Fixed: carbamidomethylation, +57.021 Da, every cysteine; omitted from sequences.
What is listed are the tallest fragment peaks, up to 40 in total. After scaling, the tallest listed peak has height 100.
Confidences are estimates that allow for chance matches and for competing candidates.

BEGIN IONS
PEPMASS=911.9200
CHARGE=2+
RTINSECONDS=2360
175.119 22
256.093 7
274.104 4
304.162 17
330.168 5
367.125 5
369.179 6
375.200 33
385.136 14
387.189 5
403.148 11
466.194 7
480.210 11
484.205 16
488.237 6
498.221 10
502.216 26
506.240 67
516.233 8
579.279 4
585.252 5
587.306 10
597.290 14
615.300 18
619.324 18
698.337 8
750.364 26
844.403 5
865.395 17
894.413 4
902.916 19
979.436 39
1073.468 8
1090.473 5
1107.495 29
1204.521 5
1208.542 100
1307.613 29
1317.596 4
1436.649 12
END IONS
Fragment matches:
- y1 +R, 175.119
- y2 +E, 304.162
- y3 +A, 375.200
- y4 +M, 506.240
- y5 +I, 619.324
- y6 +M, 750.364
- y7 +D, 865.395
- y8 +N, 979.436
- y9 +Q, 1107.495
- y10 +T, 1208.542
- y11 +V, 1307.613
- y12 +E, 1436.649
- b4, 387.189
- b5 +E, 516.233
- b6 +V, 615.300
- b8 +TQ, 844.403
- b10 +ND, 1073.468
- b11 +M, 1204.521
- b12 +I, 1317.596
- y9-NH3, 1090.473
- b4-H2O, 369.179
- b5-H2O, 498.221
- b6-H2O, 597.290
- b7-H2O, 698.337
- a5, 488.237
- a6, 587.306
- parent-H2O++, 902.916
- internal-N[+0.9840]GT-H2O, 256.093
- internal-N[+0.9840]GT, 274.104
- internal-TEV, 330.168
- internal-N[+0.9840]GTE, 403.148
Call: IN[+0.9840]GTEVTQNDMIMAER
Match confidence: secure, 99%
Modifications: deamidation on N2
Molecular formula: C73H123N21O29S2
Calculated mass: 1821.8237 Da
Explained intensity: 86%
Protein match: Leucine-rich repeat-containing protein 49 (LRRC49, Q8IUZ0)
Organism: Homo sapiens
Precursor neutral mass: 1821.825 Da

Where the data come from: This sample is of Homo sapiens origin. Protein cleavage by trypsin. Tandem mass spectra were obtained by HCD.